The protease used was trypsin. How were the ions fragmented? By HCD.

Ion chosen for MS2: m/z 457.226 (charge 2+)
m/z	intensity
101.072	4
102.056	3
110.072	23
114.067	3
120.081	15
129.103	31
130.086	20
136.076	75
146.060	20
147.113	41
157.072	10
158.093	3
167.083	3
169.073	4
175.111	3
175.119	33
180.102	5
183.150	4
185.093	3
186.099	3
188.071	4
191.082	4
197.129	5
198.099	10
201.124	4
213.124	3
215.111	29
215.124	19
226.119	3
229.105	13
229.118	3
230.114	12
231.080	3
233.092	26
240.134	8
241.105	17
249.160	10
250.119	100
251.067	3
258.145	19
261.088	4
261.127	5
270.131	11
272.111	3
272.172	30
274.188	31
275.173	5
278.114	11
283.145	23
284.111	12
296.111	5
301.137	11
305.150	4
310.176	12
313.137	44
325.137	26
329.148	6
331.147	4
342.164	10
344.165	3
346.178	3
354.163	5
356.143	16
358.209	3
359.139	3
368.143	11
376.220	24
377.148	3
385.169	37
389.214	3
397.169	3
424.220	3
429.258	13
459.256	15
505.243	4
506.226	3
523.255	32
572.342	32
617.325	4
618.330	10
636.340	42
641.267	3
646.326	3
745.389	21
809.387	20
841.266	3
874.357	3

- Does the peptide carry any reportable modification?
  The answer is yes: oxidation on M4.

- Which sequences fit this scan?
  NYIM(+15.99)TQK (0.99)

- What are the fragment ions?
  - y1, 147.11
- y2, 275.17
- y3, 376.22
- y4, 523.26
- y5, 636.34
- b2, 278.11
- y1-H2O, 129.10
- y1-NH3, 130.09
- y2-NH3, 258.15
- y3-H2O, 358.21
- y4-CH4SO, 459.26
- y4-H2O, 505.24
- y4-NH3, 506.23
- y5-CH4SO, 572.34
- y5-H2O, 618.33
- b2-NH3, 261.09
- a2, 250.12
- int M(+15.99)TQ-H2O, 359.14
- int M(+15.99)TQ, 377.15
- immonium Q, 101.07
- immonium Y, 136.08

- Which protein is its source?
  3-keto-steroid reductase/17-beta-hydroxysteroid dehydrogenase 7 (HSD17B7, P56937, Homo sapiens), residues 295 to 301.

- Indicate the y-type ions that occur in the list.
  y1, y2, y3, y4 and y5.

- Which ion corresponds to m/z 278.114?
  That peak, m/z 278.114, is b2: the first 2 residues (NY), charge 1+.